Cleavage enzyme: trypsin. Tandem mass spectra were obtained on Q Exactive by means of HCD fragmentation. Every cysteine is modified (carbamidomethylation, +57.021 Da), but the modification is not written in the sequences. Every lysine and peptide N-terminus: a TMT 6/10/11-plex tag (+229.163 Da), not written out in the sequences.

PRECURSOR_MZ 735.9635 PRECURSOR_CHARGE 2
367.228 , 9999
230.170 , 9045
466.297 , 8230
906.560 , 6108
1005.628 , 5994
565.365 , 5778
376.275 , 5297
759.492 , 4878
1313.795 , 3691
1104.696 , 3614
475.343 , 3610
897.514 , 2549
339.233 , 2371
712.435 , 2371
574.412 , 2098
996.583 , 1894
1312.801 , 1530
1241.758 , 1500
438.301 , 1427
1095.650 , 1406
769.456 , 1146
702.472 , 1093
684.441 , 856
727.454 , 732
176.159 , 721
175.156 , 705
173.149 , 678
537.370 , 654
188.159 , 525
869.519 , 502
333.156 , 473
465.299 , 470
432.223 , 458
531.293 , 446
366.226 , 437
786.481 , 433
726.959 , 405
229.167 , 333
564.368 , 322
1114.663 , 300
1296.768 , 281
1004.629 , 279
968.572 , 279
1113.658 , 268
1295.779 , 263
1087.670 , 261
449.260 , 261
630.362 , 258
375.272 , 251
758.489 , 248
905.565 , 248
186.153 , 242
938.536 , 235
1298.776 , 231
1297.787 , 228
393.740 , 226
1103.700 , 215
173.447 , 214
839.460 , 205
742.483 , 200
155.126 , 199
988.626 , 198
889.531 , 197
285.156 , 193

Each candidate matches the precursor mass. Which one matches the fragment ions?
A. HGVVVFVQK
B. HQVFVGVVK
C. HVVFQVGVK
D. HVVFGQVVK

Answer: D, HVVFGQVVK. Matching b and y ions: 4 for A, 9 for B, 12 for C and 17 for D.

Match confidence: 0.99
Peak identities: y1 376.275, y2 475.343, y3 574.412, y4 702.472, y5 759.492, y6 906.560, y7 1005.628, y8 1104.696, b1 367.228, b2 466.297, b3 565.365, b4 712.435, b5 769.456, b6 897.514, b6^2 449.260, b7 996.583, b8 1095.650, y6-NH3 889.531, y8-NH3 1087.670, a1 339.233, a2 438.301, a3 537.370, a4 684.441, a6 869.519, p-H2O^2 726.959, p-NH3^2 727.454, int(GQV) 285.156, int(FGQ) 333.156, int(VFGQ) 432.223, intact tag 230.170